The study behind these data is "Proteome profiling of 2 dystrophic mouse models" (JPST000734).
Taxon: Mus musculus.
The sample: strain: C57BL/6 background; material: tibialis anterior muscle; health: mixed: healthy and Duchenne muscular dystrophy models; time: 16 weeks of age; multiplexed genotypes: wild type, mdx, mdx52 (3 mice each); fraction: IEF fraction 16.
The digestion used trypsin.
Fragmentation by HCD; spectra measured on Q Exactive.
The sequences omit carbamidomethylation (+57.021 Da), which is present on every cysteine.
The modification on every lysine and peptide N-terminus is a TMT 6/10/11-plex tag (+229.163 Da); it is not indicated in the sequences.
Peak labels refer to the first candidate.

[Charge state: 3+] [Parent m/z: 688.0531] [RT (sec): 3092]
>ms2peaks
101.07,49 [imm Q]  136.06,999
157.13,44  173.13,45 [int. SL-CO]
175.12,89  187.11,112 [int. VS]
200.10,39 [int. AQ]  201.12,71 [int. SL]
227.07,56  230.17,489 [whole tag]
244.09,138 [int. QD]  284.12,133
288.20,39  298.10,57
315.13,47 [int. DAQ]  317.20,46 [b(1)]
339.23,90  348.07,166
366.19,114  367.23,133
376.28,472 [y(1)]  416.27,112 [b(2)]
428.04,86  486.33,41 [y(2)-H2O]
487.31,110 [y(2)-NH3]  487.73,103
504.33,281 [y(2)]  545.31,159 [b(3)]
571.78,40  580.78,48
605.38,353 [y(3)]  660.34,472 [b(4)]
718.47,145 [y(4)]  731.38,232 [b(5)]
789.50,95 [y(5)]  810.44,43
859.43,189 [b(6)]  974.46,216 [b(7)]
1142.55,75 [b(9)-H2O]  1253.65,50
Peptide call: SVEDAQDVSLALTQK
Assignment confidence: 0.99
Other possibilities: none close
Modified residues: only the fixed ones
Elemental formula: C83[13C]8H154N20[15N]2O31
Error: +0.7 ppm
Cleavages seen: 12 of 14
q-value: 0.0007
Protein's organism: Mus musculus